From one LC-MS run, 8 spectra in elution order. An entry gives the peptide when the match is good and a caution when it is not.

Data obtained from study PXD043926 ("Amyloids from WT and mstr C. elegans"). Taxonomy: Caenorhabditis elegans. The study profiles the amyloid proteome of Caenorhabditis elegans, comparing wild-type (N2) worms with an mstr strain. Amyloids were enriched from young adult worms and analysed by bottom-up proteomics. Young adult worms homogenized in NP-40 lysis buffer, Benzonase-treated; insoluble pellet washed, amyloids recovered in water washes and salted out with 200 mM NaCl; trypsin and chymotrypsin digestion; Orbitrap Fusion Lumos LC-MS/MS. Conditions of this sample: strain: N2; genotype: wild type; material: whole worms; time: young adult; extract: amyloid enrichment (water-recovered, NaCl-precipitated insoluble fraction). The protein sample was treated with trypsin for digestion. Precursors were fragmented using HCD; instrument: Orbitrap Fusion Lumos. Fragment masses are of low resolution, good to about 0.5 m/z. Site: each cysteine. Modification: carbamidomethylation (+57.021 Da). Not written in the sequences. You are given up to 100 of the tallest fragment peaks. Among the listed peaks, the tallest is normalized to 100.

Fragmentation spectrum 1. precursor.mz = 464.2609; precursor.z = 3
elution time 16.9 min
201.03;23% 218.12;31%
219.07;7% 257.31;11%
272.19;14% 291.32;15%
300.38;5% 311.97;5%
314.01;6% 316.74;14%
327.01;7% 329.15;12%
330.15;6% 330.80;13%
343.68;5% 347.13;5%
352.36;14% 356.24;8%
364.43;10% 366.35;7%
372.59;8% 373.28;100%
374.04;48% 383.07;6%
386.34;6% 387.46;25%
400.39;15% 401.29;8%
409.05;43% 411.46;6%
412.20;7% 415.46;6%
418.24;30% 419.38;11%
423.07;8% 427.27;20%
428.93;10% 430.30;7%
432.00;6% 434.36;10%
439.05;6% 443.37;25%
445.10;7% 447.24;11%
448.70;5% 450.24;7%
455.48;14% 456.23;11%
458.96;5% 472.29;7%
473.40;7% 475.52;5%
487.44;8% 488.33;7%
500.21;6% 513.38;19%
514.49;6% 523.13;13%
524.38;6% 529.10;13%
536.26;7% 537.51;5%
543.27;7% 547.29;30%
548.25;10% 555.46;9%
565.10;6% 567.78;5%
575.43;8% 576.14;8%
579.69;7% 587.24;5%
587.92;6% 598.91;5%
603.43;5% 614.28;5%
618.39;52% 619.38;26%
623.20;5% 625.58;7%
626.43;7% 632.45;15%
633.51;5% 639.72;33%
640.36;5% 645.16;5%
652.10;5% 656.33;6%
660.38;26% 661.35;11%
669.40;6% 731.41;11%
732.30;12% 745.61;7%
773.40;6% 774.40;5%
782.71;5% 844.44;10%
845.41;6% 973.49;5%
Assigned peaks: 618.39 -> y(6), 639.72 -> y(11)^2+, 218.12 -> y(2), 547.29 -> y(5), 418.24 -> y(4), 660.38 -> b(5), 619.38 -> y(6) 13C, 387.46 -> b(6)^2+, 513.38 -> b(4), 632.45 -> a(5), 330.80 -> b(5)^2+, 523.13 -> b(9)^2+, 329.15 -> y(3)-H2O, 257.31 -> b(4)^2+, 661.35 -> b(5) 13C, 419.38 -> y(4) 13C, 731.41 -> y(7), 548.25 -> y(5) 13C, 844.44 -> b(7), 487.44 -> b(8)^2+, 575.43 -> y(10)^2+, 366.35 -> y(7)^2+, 845.41 -> b(7) 13C, 773.40 -> b(6), 514.49 -> b(4) 13C, 973.49 -> b(8), 347.13 -> y(3)
Interpretation: LKRDFLAEAEAK, very high, 99%
Chemical formula: C62H103N17O19
Monoisotopic mass: 1389.7616 Da
Precursor mass error: -0.5 ppm
Bond coverage: 9 of 11
Protein match: Large ribosomal subunit protein uL3 (rpl-3, P50880)
Residues: 389-400
Observed mass: 1389.761 Da

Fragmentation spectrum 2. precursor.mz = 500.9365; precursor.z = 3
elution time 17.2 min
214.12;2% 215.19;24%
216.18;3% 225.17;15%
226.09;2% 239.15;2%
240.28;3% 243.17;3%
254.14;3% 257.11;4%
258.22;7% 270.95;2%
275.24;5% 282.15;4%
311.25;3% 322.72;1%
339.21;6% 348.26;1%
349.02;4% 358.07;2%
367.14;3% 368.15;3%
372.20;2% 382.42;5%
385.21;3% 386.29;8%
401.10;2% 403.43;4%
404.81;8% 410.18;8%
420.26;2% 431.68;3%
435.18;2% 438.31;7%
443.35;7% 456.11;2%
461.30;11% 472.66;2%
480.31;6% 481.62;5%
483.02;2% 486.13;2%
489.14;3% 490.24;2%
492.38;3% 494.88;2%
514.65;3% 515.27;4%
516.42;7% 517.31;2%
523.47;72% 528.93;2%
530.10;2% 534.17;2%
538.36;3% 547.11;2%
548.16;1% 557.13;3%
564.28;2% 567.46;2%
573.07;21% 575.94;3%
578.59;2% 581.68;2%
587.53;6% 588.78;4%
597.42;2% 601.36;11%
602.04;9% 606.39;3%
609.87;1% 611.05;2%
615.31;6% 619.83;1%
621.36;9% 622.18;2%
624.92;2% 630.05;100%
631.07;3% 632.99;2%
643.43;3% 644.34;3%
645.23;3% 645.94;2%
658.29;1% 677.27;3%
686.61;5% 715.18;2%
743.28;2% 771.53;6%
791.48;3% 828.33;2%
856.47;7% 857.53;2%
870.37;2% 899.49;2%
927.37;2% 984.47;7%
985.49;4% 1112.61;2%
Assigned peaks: 630.05 -> y(11)^2+, 523.47 -> y(8)^2+, 215.19 -> a(2), 573.07 -> y(9)^2+, 225.17 -> b(2)-H2O, 601.36 -> y(10)^2+, 386.29 -> y(6)^2+ or y(3)-NH3, 443.35 -> y(7)^2+, 438.31 -> b(5)-H2O, 516.42 -> y(4), 339.21 -> b(4)-H2O, 771.53 -> y(6), 615.31 -> y(5), 275.24 -> y(2), 686.61 -> y(12)^2+, 282.15 -> b(3)-H2O, 243.17 -> b(2), 517.31 -> y(4) 13C
Interpretation: ELGGVCNRVIQQK, very high, 99%
Chemical formula: C62H109N21O20S
Monoisotopic mass: 1499.7878 Da
Precursor mass error: -0.1 ppm
Bond coverage: 10 of 12
Protein match: Calcium-transporting ATPase (sca-1, G5EEK8)
Residues: 470-482
Observed mass: 1499.788 Da

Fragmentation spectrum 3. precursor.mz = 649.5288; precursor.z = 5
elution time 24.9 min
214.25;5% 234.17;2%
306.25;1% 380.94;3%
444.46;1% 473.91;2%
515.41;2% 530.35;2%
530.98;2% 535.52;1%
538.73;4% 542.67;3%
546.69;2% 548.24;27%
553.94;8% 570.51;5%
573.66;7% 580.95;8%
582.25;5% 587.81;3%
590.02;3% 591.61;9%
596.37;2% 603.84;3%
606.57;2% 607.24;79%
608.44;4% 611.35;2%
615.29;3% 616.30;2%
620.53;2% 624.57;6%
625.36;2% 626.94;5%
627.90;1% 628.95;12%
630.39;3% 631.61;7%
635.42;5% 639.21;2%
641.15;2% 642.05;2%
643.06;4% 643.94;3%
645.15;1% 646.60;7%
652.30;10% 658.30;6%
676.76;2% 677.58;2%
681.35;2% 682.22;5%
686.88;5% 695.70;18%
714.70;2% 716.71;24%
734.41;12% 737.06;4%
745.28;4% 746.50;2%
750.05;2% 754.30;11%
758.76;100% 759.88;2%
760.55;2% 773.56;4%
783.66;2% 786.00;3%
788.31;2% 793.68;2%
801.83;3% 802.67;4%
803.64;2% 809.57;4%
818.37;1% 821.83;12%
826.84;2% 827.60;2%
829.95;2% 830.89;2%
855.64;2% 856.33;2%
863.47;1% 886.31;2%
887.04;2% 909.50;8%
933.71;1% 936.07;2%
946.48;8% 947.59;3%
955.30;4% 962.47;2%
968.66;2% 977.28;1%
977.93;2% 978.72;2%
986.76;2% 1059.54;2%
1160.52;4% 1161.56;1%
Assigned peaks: 548.24 -> y(15)^3+, 695.70 -> b(19)^3+, 821.83 -> y(15)^2+, 946.48 -> y(8), 214.25 -> b(2), 1160.52 -> y(10), 947.59 -> y(8) 13C, 760.55 -> y(6), 1161.56 -> y(10) 13C
Interpretation: NVPAHCSPAFRDIHPGDLVTIGECRPLSK, very high, 99%
Chemical formula: C140H223N43O42S2
Monoisotopic mass: 3242.6077 Da
Precursor mass error: -0.0 ppm
Bond coverage: 5 of 28
Protein match: Small ribosomal subunit protein uS17 (rps-11, Q20206)
Residues: 105-133
Observed mass: 3242.608 Da

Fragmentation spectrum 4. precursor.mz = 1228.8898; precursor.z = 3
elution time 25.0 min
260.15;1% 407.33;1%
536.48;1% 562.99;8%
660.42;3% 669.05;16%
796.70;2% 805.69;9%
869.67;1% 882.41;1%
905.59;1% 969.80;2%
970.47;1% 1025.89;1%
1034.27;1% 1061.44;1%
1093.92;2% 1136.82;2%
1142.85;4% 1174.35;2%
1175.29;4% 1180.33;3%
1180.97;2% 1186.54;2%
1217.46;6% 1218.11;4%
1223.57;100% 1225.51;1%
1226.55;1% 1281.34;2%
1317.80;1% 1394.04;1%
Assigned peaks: 669.05 -> b(11)^2+, 805.69 -> b(14)^2+, 562.99 -> b(9)^2+, 1142.85 -> b(30)^3+, 1175.29 -> y(21)^2+, 1186.54 -> y(31)^3+
Interpretation: QRPREEQAEPDGTDEAEKASNMYGIGCEEFLK, high, 90%
Chemical formula: C153H238N44O58S2
Monoisotopic mass: 3683.6468 Da
Precursor mass error: +0.2 ppm
Bond coverage: 5 of 31
Protein match: Myosin-4 (unc-54, P02566)
Residues: 364-395
Observed mass: 3683.648 Da

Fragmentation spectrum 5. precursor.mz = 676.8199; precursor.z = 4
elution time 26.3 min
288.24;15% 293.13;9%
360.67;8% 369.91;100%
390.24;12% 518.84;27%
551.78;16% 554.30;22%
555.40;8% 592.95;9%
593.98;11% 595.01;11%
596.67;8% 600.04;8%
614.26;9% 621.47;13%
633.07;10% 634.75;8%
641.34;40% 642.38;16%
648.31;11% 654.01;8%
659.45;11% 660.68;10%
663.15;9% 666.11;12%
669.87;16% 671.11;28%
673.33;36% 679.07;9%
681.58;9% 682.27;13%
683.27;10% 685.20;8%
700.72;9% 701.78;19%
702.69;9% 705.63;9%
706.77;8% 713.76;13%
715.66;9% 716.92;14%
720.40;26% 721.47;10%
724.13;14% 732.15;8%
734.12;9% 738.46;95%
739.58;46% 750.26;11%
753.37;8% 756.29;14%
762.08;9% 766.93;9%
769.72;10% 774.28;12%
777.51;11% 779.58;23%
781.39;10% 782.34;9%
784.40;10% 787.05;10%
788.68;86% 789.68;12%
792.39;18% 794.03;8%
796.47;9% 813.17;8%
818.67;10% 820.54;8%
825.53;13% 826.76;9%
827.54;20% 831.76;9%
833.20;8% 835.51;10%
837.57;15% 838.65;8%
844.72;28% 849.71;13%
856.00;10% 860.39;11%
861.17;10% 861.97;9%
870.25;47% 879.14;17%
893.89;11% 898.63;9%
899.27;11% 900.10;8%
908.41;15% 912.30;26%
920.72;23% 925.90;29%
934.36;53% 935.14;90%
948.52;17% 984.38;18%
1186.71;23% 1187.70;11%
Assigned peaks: 369.91 -> y(6)^2+, 738.46 -> y(6), 788.68 -> b(13)^2+, 934.36 -> b(15)^2+, 870.25 -> b(14)^2+, 739.58 -> y(6) 13C, 641.34 -> y(5), 720.40 -> b(6), 1186.71 -> b(10), 554.30 -> y(4), 948.52 -> b(8), 879.14 -> y(14)^2+, 837.57 -> y(7), 724.13 -> b(12)^2+, 1187.70 -> b(10) 13C, 593.98 -> b(10)^2+, 721.47 -> b(6) 13C, 835.51 -> b(7), 555.40 -> y(4) 13C, 838.65 -> y(7) 13C
Interpretation: VDSYVRDIHTPYEYEVPSTYDR, very high, 98%
Chemical formula: C121H174N30O41
Monoisotopic mass: 2703.2453 Da
Precursor mass error: +1.9 ppm
Bond coverage: 11 of 21
Protein match: Aggrecan core protein (CELE_T23E7.2, H2KZS2)
Residues: 800-821
Observed mass: 2703.250 Da

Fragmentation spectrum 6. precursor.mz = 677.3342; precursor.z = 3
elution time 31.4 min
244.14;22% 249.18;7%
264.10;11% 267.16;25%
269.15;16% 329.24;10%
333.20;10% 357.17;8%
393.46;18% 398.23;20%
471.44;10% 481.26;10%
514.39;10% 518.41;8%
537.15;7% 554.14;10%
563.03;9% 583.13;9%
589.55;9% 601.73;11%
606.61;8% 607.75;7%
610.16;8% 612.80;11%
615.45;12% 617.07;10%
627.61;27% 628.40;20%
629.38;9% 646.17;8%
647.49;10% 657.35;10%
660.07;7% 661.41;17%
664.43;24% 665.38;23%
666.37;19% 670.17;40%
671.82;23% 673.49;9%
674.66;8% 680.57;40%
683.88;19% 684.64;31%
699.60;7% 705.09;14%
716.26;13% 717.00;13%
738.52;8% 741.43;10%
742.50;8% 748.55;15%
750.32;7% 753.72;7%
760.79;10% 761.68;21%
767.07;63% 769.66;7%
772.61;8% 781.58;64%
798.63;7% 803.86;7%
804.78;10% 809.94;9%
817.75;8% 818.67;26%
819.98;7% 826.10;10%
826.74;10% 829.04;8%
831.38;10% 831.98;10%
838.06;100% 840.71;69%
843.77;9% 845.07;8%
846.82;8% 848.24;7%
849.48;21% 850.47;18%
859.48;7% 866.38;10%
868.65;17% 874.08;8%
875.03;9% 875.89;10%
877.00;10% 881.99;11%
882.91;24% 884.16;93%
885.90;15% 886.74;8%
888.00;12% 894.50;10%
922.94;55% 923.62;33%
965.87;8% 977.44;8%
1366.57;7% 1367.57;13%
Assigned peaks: 627.61 -> b(10)^2+, 267.16 -> y(2), 664.43 -> y(6), 849.48 -> b(7), 683.88 -> b(11)^2+, 661.41 -> b(5), 748.55 -> b(6), 888.00 -> y(15)^2+, 514.39 -> b(4), 831.38 -> b(7)-H2O, 563.03 -> b(9)^2+, 977.44 -> b(8), 1366.57 -> b(11), 249.18 -> y(2)-H2O
Interpretation: RVEEFSTKFEIPGNETF, high, 95%
Chemical formula: C92H136N22O30
Monoisotopic mass: 2028.9793 Da
Precursor mass error: +0.7 ppm
Bond coverage: 10 of 16
Protein match: Serine hydroxymethyltransferase (mel-32, P50432)
Residues: 491-507
Observed mass: 2028.981 Da

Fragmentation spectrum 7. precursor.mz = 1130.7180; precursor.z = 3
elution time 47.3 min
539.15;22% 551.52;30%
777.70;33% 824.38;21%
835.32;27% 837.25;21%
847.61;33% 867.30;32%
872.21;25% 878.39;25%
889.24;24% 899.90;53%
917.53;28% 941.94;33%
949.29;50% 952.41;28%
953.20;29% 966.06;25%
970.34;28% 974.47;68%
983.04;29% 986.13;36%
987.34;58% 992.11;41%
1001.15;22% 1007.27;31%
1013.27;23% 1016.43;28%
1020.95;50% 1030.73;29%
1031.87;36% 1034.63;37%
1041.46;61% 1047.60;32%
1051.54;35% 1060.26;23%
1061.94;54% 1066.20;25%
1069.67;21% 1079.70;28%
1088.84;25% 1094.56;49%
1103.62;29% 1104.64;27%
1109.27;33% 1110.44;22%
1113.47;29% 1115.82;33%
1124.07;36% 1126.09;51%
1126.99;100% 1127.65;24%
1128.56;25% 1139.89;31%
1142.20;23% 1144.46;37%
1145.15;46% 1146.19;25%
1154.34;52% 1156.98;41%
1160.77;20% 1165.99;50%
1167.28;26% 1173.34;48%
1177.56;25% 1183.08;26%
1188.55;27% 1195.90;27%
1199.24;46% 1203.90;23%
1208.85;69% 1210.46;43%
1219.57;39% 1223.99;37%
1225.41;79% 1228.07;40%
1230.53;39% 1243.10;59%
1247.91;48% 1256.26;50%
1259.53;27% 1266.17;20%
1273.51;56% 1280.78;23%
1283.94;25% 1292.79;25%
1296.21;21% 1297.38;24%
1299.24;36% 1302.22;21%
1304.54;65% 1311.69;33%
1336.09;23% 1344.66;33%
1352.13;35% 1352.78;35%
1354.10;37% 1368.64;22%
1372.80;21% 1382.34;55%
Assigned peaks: none made
Interpretation: no confident match
Observed mass: 3389.132 Da

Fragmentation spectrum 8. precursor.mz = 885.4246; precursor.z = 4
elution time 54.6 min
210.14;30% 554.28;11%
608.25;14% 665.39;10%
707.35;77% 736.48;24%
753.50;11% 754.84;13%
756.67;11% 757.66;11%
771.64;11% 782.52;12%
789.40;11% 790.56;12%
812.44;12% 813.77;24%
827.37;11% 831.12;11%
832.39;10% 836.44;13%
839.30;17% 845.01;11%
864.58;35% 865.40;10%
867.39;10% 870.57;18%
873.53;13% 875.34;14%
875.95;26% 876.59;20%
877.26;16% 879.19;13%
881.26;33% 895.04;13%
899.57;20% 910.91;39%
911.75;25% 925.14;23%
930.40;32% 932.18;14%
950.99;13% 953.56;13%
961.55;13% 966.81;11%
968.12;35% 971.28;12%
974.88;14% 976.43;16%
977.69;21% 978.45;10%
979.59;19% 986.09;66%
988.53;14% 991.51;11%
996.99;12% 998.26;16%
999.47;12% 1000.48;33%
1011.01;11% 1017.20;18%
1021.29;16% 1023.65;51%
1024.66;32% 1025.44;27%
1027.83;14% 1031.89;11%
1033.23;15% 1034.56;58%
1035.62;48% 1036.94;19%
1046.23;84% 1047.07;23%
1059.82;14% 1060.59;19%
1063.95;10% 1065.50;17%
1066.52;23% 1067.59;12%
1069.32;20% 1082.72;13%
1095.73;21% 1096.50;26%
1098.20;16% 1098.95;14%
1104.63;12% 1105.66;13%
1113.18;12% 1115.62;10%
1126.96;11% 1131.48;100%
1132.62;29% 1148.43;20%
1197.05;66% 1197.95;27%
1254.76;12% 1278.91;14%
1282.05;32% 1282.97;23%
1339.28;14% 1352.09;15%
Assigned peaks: 1131.48 -> b(21)^2+, 707.35 -> b(19)^3+, 1034.56 -> y(9), 1035.62 -> y(9) 13C, 910.91 -> b(16)^2+, 864.58 -> y(7), 881.26 -> precursor-H2O^4+, 1282.05 -> b(24)^2+, 736.48 -> y(6), 1095.73 -> b(20)^2+, 977.69 -> y(8), 1278.91 -> y(11), 961.55 -> b(8)-NH3, 753.50 -> b(13)^2+, 865.40 -> y(7) 13C, 665.39 -> y(5)
Interpretation: (pyro)-QRPREEQAEPDGEEDALNAAAMLGIQAEEFLK, high, 90%
Chemical formula: C150H236N42O55S
Monoisotopic mass: 3537.6682 Da
Precursor mass error: +0.3 ppm
Bond coverage: 10 of 31
Protein match: Myosin-3 (myo-3, P12844)
Residues: 369-400
Observed mass: 3537.669 Da